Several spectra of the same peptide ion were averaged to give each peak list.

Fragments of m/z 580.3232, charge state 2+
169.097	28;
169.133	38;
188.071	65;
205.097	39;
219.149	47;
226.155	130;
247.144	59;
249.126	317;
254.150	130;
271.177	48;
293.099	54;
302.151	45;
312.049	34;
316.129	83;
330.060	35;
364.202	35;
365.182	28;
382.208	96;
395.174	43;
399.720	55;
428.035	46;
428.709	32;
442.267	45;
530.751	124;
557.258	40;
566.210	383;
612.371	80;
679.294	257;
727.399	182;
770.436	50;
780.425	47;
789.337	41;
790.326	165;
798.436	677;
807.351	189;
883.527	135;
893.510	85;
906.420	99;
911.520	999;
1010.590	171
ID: KLAEGLDALVM
ID confidence: 99%
Chemical formula: C51H90N12O16S; Calculated mass: 1158.6318 Da; Share of listed intensity explained: 55%; Cleavages seen: 6 of 10; Source protein: Thymidine phosphorylase (deoA, P07650)
Assigned peaks: 249.13 y2, 364.20 b7^2, 399.72 b8^2, 442.27 b4, 612.37 b6, 727.40 b7, 770.44 a8, 780.43 b8-H2O, 798.44 b8, 883.53 a9, 893.51 b9-H2O, 911.52 b9, 1010.59 b10

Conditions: The sample is from Escherichia coli. Fragmentation = HCD.